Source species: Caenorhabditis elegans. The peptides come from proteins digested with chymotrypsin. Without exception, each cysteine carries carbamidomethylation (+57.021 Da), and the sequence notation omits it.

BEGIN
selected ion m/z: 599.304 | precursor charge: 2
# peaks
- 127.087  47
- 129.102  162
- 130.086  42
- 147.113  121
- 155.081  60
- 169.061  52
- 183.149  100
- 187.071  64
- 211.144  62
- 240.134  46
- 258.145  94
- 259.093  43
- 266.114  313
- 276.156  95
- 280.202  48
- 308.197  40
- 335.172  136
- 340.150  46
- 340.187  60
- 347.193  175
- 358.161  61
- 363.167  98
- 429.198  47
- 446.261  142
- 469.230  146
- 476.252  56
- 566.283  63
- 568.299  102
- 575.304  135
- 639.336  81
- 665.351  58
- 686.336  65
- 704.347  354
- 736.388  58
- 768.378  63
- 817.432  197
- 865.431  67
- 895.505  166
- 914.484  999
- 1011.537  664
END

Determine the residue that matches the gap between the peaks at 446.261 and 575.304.
A difference of 129.043 is observed; it matches glutamate (E), residue mass 129.043.

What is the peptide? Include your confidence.
EGPPIEEVAEK - secure, 99%

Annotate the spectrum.
127.09 internal GP-CO
129.10 y1-H2O
130.09 y1-NH3
147.11 y1
155.08 internal GP
169.06 b2-H2O
183.15 internal PI-CO
187.07 b2
211.14 internal PI
258.15 y2-H2O
259.09 internal EE
266.11 b3-H2O
276.16 y2
308.20 internal PPI
340.15 internal EEV-H2O
340.19 internal PIE
347.19 y3
358.16 internal EEV
363.17 b4-H2O
429.20 internal EEVA
446.26 y4
469.23 internal PIEE
476.25 b5-H2O
566.28 internal PPIEE
568.30 internal PIEEV
575.30 y5
639.34 internal PIEEVA
665.35 internal PPIEEV
686.34 y6-H2O
704.35 y6
817.43 y7
914.48 y8
1011.54 y9